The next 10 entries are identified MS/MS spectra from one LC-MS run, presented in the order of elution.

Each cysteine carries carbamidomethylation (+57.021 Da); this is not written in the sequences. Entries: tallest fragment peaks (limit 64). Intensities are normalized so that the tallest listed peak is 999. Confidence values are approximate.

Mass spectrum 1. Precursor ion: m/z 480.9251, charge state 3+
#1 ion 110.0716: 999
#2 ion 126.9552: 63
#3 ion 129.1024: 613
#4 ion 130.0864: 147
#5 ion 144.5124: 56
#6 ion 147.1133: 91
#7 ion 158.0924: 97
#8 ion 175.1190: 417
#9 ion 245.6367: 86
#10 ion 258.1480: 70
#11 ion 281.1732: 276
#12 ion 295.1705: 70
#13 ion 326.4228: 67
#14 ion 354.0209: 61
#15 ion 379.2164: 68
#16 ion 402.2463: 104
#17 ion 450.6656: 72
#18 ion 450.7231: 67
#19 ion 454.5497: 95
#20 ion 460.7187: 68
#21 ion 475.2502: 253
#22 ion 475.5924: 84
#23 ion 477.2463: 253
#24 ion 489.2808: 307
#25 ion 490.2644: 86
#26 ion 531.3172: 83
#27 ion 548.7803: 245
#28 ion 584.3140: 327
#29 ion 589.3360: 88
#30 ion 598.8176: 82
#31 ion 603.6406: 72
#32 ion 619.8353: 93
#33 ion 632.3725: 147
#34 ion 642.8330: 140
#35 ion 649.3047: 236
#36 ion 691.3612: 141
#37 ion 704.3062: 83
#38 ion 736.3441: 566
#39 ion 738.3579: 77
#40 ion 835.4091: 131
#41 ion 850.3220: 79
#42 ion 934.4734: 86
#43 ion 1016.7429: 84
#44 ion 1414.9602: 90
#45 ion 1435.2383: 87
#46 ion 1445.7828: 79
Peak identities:
m/z 175.1190: y1
m/z 402.2463: y4
m/z 489.2808: y5
m/z 649.3047: y6
m/z 736.3441: y7
m/z 835.4091: y8
m/z 934.4734: y9
m/z 642.8330: y12^2
m/z 548.7803: b10^2
m/z 158.0924: y1-17
m/z 490.2644: b4-17
m/z 245.6367: b4-17^2
m/z 589.3360: b5-17
m/z 295.1705: b5-17^2
m/z 475.2502: precursor-17^3
m/z 110.0716: immonium H
Top hit: RRHGVVSCSGVAR
Probability correct: 0.99
Mass error: +0.5 ppm
Intensity explained: 52%
Neutral mass: 1439.753 Da

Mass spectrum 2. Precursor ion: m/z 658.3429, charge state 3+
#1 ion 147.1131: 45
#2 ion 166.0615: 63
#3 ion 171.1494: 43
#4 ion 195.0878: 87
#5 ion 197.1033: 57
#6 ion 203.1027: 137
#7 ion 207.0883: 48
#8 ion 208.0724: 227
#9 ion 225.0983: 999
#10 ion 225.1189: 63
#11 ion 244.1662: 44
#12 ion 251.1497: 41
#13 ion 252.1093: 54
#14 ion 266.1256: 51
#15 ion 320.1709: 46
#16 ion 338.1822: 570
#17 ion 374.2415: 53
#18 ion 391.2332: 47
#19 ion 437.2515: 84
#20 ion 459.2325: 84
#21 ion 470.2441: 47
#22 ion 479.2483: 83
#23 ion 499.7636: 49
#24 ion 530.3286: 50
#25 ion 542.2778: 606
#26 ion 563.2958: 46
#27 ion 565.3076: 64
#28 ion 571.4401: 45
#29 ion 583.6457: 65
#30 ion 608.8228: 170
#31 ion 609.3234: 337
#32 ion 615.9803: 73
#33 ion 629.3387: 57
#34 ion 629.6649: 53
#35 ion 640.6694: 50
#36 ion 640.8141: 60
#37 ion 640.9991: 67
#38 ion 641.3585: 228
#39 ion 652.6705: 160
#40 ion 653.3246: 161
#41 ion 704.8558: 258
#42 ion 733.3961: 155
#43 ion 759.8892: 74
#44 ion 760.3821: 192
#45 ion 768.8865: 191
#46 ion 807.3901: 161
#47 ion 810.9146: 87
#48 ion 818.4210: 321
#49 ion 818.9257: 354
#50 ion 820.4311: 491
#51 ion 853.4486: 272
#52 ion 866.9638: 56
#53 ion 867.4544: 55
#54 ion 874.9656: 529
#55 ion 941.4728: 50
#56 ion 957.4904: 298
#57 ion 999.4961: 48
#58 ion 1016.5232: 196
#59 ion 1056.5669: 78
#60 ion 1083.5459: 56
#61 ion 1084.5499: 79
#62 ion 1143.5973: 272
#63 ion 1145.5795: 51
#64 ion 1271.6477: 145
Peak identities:
m/z 147.1131: y1
m/z 391.2332: y3
m/z 733.3961: y6
m/z 820.4311: y7
m/z 957.4904: y8
m/z 479.2483: y8^2
m/z 1056.5669: y9
m/z 1143.5973: y10
m/z 1271.6477: y11
m/z 704.8558: y12^2
m/z 768.8865: y13^2
m/z 818.4210: y14^2
m/z 874.9656: y15^2
m/z 583.6457: y15^3
m/z 225.0983: b2
m/z 338.1822: b3
m/z 437.2515: b4
m/z 565.3076: b5
m/z 459.2325: b8^2
m/z 1016.5232: b9
m/z 470.2441: y8-18^2
m/z 563.2958: y10-18^2
m/z 759.8892: y13-18^2
m/z 760.3821: y13-17^2
m/z 207.0883: b2-18
m/z 320.1709: b3-18
m/z 999.4961: b9-17
m/z 499.7636: b9-18^2
m/z 640.8141: b12-17^2
m/z 197.1033: a2
m/z 652.6705: precursor-17^3
m/z 251.1497: int HL
m/z 266.1256: int QH
m/z 818.9257: y14^2 13C
Top hit: SHLVQHQSVHSGERPFK
Probability correct: 0.99
Mass error: +2.1 ppm
Intensity explained: 64%
Neutral mass: 1972.007 Da

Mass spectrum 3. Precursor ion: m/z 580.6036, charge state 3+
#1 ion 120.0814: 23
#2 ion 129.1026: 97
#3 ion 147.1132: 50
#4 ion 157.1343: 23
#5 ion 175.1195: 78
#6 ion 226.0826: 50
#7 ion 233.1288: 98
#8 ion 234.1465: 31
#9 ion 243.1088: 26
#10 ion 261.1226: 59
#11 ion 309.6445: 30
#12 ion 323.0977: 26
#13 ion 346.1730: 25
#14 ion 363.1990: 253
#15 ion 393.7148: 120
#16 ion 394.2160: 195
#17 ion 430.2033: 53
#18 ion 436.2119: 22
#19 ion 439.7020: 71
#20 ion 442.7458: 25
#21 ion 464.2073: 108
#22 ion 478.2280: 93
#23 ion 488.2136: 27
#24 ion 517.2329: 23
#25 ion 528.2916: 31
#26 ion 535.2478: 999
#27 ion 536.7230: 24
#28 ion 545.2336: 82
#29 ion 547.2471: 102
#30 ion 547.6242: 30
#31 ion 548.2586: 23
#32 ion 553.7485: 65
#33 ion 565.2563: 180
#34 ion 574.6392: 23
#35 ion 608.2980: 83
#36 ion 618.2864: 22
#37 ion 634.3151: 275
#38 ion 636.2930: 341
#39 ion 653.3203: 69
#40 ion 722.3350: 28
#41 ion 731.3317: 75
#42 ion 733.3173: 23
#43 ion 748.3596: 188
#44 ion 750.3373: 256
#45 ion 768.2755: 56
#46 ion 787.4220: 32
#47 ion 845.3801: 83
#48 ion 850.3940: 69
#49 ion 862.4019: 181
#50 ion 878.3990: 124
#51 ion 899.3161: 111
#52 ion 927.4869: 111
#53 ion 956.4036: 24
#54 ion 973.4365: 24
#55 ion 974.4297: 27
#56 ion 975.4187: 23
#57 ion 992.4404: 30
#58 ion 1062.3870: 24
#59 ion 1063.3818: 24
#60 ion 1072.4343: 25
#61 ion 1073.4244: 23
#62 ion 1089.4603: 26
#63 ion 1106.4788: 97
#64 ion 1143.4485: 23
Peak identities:
m/z 175.1195: y1
m/z 363.1990: y3
m/z 478.2280: y4
m/z 535.2478: y5
m/z 634.3151: y6
m/z 748.3596: y7
m/z 862.4019: y8
m/z 464.2073: b3
m/z 565.2563: b4
m/z 636.2930: b5
m/z 750.3373: b6
m/z 878.3990: b7
m/z 439.7020: b7^2
m/z 992.4404: b8
m/z 1106.4788: b9
m/z 553.7485: b9^2
m/z 346.1730: y3-17
m/z 517.2329: y5-18
m/z 731.3317: y7-17
m/z 845.3801: y8-17
m/z 973.4365: y9-17
m/z 547.2471: b4-18
m/z 618.2864: b5-18
m/z 309.6445: b5-18^2
m/z 733.3173: b6-17
m/z 974.4297: b8-18
m/z 975.4187: b8-17
m/z 488.2136: b8-17^2
m/z 1089.4603: b9-17
m/z 545.2336: b9-17^2
m/z 436.2119: a3
m/z 608.2980: a5
m/z 243.1088: int NQ
m/z 120.0814: immonium F
Top hit: RCFTANQNNVGDTSR
Probability correct: 0.99
Mass error: +4.8 ppm
Intensity explained: 72%
Neutral mass: 1738.789 Da

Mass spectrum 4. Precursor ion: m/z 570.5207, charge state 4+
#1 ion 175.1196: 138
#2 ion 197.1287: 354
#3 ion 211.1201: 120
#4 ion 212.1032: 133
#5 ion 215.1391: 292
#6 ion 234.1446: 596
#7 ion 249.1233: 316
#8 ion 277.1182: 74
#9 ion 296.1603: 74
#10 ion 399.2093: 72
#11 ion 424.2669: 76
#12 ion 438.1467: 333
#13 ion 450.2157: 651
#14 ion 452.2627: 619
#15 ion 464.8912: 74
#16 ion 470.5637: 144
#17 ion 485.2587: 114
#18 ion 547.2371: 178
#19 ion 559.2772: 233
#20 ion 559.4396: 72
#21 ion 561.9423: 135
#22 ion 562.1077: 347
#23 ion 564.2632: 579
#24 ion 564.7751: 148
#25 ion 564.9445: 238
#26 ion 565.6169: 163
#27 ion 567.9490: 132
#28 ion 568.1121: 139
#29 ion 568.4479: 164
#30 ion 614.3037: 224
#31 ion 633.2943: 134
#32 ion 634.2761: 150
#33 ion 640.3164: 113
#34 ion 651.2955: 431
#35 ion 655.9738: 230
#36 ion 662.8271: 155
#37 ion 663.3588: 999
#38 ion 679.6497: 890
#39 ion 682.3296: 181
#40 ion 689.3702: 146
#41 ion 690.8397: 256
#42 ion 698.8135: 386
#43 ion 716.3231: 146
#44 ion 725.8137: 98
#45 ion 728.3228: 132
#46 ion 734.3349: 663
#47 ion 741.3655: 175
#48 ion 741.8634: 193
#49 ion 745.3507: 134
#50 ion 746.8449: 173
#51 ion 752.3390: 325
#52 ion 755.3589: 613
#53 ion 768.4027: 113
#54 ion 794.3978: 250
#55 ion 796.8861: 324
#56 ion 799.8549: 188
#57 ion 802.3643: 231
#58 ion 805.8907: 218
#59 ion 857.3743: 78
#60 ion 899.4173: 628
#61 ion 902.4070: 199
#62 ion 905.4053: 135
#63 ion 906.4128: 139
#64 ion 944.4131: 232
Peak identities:
m/z 234.1446: y2
m/z 450.2157: y4
m/z 564.2632: y5
m/z 651.2955: y6
m/z 752.3390: y7
m/z 698.8135: y12^2
m/z 734.3349: y13^2
m/z 799.8549: y14^2
m/z 905.4053: y16^2
m/z 655.9738: y17^3
m/z 679.6497: y18^3
m/z 547.2371: y5-17
m/z 633.2943: y6-18
m/z 634.2761: y6-17
m/z 725.8137: y13-17^2
m/z 296.1603: b3-18
m/z 452.2627: b4-18
m/z 663.3588: b6-18
m/z 794.3978: b7-18
m/z 640.3164: b11-18^2
m/z 690.8397: b12-18^2
m/z 755.3589: b13-18^2
m/z 805.8907: b14-18^2
m/z 906.4128: b16-18^2
m/z 215.1391: a2
m/z 212.1032: int PN
Top hit: EIARPNMAERETETSNSESK
Probability correct: 0.99
Mass error: +1.8 ppm
Intensity explained: 57%
Neutral mass: 2278.054 Da

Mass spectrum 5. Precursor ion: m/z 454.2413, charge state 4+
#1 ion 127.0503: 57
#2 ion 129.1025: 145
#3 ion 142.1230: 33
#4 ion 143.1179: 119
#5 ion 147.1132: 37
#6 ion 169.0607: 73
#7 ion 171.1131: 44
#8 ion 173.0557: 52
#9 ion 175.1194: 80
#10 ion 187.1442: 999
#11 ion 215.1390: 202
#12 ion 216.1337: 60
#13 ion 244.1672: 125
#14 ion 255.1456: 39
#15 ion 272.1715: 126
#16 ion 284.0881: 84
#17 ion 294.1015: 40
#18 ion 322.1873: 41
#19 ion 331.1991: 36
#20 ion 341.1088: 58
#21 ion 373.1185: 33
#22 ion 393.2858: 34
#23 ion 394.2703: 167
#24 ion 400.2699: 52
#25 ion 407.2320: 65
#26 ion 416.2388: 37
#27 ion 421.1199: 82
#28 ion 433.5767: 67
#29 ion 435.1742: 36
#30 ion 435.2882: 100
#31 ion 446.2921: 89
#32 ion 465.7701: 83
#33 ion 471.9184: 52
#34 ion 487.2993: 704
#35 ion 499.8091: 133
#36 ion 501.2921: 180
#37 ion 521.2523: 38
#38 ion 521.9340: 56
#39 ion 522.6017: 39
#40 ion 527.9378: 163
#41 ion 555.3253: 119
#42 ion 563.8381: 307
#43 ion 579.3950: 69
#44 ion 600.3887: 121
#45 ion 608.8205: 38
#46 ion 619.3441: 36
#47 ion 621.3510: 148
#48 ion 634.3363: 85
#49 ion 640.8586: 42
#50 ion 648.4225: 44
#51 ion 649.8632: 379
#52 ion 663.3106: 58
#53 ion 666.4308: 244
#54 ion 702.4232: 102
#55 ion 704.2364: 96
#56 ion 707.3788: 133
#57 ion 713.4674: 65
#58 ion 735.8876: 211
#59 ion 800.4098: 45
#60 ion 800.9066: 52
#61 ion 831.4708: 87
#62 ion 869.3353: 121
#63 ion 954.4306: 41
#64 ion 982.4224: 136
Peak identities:
m/z 175.1194: y1
m/z 272.1715: y2
m/z 400.2699: y3
m/z 487.2993: y4
m/z 600.3887: y5
m/z 713.4674: y6
m/z 435.2882: y7^2
m/z 499.8091: y8^2
m/z 563.8381: y9^2
m/z 621.3510: y10^2
m/z 649.8632: y11^2
m/z 433.5767: y11^3
m/z 707.3788: y12^2
m/z 471.9184: y12^3
m/z 735.8876: y13^2
m/z 800.4098: y14^2
m/z 215.1390: b2
m/z 255.1456: y2-17
m/z 555.3253: y9-17^2
m/z 640.8586: y11-18^2
m/z 187.1442: a2
m/z 173.0557: int GD
m/z 216.1337: int SK
m/z 800.9066: y14^2 13C
Top hit: TLEGDGDQERLISKPR
Probability correct: 0.99
Mass error: +1.7 ppm
Intensity explained: 58%
Neutral mass: 1812.936 Da

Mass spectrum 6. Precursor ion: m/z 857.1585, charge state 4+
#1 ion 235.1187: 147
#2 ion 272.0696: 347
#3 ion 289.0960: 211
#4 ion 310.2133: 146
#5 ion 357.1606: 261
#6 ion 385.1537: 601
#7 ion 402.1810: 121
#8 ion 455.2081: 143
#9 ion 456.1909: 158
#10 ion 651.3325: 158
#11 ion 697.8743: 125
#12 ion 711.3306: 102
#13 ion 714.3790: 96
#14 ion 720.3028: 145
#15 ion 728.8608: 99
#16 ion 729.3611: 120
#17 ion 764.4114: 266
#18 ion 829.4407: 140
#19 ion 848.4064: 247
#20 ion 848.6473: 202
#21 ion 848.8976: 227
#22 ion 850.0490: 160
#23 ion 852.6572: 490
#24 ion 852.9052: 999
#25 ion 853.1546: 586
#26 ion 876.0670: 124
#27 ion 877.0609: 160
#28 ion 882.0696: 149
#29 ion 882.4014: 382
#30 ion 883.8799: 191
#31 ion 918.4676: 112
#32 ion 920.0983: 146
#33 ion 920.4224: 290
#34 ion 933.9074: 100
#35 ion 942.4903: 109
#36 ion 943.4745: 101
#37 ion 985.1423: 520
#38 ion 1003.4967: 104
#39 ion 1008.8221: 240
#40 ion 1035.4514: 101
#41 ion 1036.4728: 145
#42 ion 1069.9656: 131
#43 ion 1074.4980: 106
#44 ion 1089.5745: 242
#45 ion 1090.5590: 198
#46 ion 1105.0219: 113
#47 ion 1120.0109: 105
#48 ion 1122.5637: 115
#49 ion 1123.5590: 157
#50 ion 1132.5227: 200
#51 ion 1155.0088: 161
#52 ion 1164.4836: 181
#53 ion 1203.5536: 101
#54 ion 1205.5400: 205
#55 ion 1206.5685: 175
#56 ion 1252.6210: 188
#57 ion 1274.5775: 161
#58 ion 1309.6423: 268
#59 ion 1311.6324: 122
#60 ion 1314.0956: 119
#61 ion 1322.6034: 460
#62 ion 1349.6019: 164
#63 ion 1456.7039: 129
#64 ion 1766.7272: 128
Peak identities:
m/z 720.3028: y6
m/z 920.4224: y8
m/z 1035.4514: y9
m/z 1164.4836: y10
m/z 1349.6019: y12
m/z 1766.7272: y16
m/z 883.8799: y16^2
m/z 1069.9656: y19^2
m/z 1155.0088: y21^2
m/z 1205.5400: y22^2
m/z 1322.6034: y24^2
m/z 882.0696: y24^3
m/z 985.1423: y27^3
m/z 1008.8221: y28^3
m/z 289.0960: b2
m/z 402.1810: b3
m/z 1003.4967: b18^2
m/z 1274.5775: y11-18
m/z 1314.0956: y24-17^2
m/z 272.0696: b2-17
m/z 385.1537: b3-17
m/z 455.2081: b4-18
m/z 456.1909: b4-17
m/z 651.3325: b6-18
m/z 764.4114: b7-18
m/z 1122.5637: b21-18^2
m/z 852.6572: precursor-18^4
m/z 852.9052: precursor-17^4
m/z 235.1187: int PH
m/z 310.2133: int PVL
m/z 853.1546: precursor-17^4 13C
m/z 882.4014: y24^3 13C
Top hit: QCIAPVLPHTAVCLVCGEAGKEDTVEEEEGK
Probability correct: 0.90
Mass error: +2.9 ppm
Intensity explained: 63%
Neutral mass: 3424.605 Da

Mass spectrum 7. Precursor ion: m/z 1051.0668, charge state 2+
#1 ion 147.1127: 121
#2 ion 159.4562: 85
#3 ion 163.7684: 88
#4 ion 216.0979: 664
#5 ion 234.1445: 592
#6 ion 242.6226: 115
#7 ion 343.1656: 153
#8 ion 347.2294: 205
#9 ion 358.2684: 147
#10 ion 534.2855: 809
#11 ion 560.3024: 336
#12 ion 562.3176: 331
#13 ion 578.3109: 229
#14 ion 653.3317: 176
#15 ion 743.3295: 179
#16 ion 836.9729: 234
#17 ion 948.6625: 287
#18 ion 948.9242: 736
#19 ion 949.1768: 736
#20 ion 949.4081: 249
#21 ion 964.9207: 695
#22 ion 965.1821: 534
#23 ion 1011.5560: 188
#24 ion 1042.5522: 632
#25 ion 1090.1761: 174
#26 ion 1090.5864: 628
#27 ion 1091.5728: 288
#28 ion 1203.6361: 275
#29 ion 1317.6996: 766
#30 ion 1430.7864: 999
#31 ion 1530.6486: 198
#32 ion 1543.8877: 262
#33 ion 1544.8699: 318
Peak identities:
m/z 147.1127: y1
m/z 234.1445: y2
m/z 347.2294: y3
m/z 1090.5864: y9
m/z 1317.6996: y11
m/z 1430.7864: y12
m/z 1543.8877: y13
m/z 216.0979: b2
m/z 1011.5560: b9
m/z 653.3317: b6-18
m/z 1042.5522: precursor-17^2
Top hit: SQVDQLLNISLREEELSK
Probability correct: 0.99
Mass error: +6.1 ppm
Intensity explained: 42%
Neutral mass: 2100.119 Da

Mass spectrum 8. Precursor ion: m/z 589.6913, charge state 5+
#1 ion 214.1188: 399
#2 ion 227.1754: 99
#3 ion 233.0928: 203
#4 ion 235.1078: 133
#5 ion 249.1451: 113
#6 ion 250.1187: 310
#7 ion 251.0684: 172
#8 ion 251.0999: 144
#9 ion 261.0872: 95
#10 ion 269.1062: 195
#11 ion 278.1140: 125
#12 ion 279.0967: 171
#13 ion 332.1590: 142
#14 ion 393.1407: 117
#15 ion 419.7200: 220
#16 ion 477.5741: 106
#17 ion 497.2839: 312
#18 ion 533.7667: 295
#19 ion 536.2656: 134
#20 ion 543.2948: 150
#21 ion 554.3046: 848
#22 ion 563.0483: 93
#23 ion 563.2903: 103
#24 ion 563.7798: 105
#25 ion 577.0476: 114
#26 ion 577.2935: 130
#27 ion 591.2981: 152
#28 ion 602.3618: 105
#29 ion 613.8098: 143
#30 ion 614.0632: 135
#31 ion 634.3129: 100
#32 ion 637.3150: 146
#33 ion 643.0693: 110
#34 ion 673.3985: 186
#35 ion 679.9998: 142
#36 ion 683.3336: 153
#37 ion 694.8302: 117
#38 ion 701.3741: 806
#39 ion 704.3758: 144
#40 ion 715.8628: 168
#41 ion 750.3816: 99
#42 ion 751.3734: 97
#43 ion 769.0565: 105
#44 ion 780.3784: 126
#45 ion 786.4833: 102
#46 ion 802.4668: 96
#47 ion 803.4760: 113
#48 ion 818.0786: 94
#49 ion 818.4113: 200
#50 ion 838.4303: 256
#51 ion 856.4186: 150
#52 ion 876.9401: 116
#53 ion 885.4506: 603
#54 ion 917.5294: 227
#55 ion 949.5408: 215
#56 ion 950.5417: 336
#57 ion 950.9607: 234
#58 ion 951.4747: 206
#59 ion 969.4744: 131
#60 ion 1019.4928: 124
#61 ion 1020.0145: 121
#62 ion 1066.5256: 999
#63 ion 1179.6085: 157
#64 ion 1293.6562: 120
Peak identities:
m/z 497.2839: y4
m/z 249.1451: y4^2
m/z 554.3046: y5
m/z 701.3741: y6
m/z 838.4303: y7
m/z 419.7200: y7^2
m/z 969.4744: y8
m/z 1066.5256: y9
m/z 533.7667: y9^2
m/z 1179.6085: y10
m/z 1293.6562: y11
m/z 715.8628: y12^2
m/z 477.5741: y12^3
m/z 780.3784: y13^2
m/z 885.4506: y15^2
m/z 950.9607: y16^2
m/z 634.3129: y16^3
m/z 1019.4928: y17^2
m/z 679.9998: y17^3
m/z 769.0565: y20^3
m/z 818.0786: y21^3
m/z 856.4186: y22^3
m/z 214.1188: b2
m/z 876.9401: y15-17^2
m/z 250.1187: int NY-28
m/z 269.1062: int HM
m/z 278.1140: int NY
m/z 279.0967: int YD
m/z 393.1407: int NYD
m/z 704.3758: int PLEHNL
m/z 818.4113: y21^3 13C
Top hit: VNYDFGPIHMPLEHNLPMHFGPQPR via the M+1 peak
Probability correct: 0.90
Intensity explained: 63%
Neutral mass: 2943.420 Da (M+1 peak)

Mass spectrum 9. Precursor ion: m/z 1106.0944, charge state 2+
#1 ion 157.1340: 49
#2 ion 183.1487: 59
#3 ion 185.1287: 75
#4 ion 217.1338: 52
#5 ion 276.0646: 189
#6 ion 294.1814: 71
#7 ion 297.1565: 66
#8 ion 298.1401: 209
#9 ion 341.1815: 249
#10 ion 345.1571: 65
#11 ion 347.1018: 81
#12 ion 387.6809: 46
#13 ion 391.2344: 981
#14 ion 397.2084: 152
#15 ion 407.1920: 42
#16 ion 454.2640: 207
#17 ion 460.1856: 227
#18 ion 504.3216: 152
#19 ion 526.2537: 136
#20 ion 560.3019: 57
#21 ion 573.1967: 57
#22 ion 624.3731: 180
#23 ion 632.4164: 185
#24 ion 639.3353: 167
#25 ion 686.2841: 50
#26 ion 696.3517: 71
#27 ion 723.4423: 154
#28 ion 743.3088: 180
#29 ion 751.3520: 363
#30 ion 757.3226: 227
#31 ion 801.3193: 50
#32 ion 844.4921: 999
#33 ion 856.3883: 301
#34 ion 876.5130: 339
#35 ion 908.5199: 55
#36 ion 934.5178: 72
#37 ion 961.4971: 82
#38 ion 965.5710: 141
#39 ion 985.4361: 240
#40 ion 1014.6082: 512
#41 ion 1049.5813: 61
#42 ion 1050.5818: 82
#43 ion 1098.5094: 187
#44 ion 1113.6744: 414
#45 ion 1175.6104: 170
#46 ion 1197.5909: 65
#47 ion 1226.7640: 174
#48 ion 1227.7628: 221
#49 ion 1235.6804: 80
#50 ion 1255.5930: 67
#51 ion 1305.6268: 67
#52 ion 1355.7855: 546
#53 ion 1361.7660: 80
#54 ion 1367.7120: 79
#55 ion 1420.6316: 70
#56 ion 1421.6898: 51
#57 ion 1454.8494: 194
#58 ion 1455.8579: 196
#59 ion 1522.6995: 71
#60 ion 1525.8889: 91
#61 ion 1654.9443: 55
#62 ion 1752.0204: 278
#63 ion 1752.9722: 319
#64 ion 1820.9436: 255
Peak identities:
m/z 294.1814: y2
m/z 391.2344: y3
m/z 504.3216: y4
m/z 632.4164: y5
m/z 844.4921: y7
m/z 1014.6082: y9
m/z 1113.6744: y10
m/z 1226.7640: y11
m/z 1355.7855: y12
m/z 1454.8494: y13
m/z 1525.8889: y14
m/z 1654.9443: y15
m/z 1752.0204: y16
m/z 876.5130: y16^2
m/z 185.1287: b2
m/z 345.1571: b3
m/z 460.1856: b4
m/z 686.2841: b6
m/z 757.3226: b7
m/z 856.3883: b8
m/z 985.4361: b9
m/z 1098.5094: b10
m/z 1197.5909: b11
m/z 1367.7120: b13
m/z 1820.9436: b17
m/z 157.1340: a2
m/z 276.0646: int CD
m/z 298.1401: int PEA
m/z 341.1815: int PDK
m/z 347.1018: int ACD
m/z 397.2084: int PEAV
m/z 454.2640: int IPDK
m/z 526.2537: int PEAVE
m/z 639.3353: int PEAVEI
m/z 1227.7628: y11 13C
m/z 1455.8579: y13 13C
Top hit: IACDPEAVEIVGIPDKIPFK
Probability correct: 0.99
Mass error: +3.9 ppm
Intensity explained: 75%
Neutral mass: 2210.174 Da

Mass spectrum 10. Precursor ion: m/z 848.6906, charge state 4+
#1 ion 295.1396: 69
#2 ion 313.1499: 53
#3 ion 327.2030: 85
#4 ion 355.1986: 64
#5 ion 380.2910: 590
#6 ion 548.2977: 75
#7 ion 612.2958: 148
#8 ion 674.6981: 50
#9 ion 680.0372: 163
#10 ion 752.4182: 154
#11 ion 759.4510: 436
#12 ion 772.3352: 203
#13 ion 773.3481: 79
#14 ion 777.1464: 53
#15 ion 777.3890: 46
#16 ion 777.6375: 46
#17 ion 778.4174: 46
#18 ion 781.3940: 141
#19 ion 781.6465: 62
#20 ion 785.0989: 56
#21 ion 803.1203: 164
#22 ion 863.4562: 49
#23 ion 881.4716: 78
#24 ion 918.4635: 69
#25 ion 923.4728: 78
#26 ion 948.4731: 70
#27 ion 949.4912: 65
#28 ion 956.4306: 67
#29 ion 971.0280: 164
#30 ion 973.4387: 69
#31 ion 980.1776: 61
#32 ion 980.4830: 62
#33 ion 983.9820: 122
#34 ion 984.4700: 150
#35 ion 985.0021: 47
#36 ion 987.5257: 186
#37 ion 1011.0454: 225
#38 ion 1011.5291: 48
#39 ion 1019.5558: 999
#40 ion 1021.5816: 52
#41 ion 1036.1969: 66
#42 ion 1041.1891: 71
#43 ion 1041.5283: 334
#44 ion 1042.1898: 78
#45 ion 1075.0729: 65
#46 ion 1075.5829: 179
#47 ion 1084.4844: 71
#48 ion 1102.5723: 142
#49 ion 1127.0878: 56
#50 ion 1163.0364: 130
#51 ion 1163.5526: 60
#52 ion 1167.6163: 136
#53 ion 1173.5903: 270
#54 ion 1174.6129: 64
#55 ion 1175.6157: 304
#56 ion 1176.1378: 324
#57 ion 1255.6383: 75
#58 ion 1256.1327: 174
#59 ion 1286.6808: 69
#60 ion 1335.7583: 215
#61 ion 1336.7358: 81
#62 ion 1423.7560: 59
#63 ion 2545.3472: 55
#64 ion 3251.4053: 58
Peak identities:
m/z 759.4510: y6
m/z 987.5257: y8
m/z 1102.5723: y9
m/z 1173.5903: y10
m/z 1286.6808: y11
m/z 1423.7560: y12
m/z 971.0280: y17^2
m/z 1019.5558: y18^2
m/z 680.0372: y18^3
m/z 1127.0878: y20^2
m/z 1175.6157: y21^2
m/z 1255.6383: y22^2
m/z 1041.1891: y29^3
m/z 752.4182: b9
m/z 881.4716: b10
m/z 1011.0454: y18-17^2
m/z 1075.0729: y19-17^2
m/z 863.4562: b10-18
m/z 295.1396: int PSQ-18
m/z 313.1499: int PSQ
m/z 355.1986: int GIPS
m/z 1041.5283: y29^3 13C
m/z 1075.5829: y19-17^2 13C
m/z 1256.1327: y22^2 13C
Top hit: VGIPSGLGAECPSQPPLHGIHIADNNPFNLLR via the M+1 peak
Probability correct: 0.90
Intensity explained: 52%
Neutral mass: 3390.733 Da (M+1 peak)

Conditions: The sample derives from Homo sapiens. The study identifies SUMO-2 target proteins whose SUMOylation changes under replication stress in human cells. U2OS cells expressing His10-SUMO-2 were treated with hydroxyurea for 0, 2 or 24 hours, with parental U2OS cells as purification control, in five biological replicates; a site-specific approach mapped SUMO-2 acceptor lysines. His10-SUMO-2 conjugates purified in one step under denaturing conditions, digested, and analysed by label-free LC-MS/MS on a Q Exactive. Sample conditions: strain: U2OS; treatment: hydroxyurea; time: 2 h; extract: His10-SUMO-2 conjugate purification (denaturing). Peptides were generated by digestion with trypsin. MS2 fragmentation method: HCD.